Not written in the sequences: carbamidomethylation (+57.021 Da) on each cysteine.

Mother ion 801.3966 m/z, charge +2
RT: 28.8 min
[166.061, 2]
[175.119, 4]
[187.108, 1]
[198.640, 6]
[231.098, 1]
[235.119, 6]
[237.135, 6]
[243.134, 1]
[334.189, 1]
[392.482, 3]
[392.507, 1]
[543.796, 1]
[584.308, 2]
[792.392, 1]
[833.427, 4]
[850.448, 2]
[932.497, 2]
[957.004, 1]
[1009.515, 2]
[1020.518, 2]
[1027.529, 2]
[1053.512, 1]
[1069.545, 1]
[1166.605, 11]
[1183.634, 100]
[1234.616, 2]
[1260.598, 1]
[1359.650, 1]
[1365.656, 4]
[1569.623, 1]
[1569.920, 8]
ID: VHMN[Deamidated]VGTIGHVDHGK
Certainty: toss-up
Neutral mass: 1600.779 Da
Matched peaks: b(2) 237.135 | y(13) 1365.656 | y(10) 1020.518 | y(12) 1234.616 | y(2)-17 187.108 | p-18(2+) 792.392

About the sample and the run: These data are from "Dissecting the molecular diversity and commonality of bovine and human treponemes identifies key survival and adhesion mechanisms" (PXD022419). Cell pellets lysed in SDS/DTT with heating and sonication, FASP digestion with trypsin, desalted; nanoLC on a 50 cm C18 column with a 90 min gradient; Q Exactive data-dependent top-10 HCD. Recorded for this sample: organism: Treponema phagedenis; material: cell pellet. The digestion used trypsin. The instrument used was Q Exactive.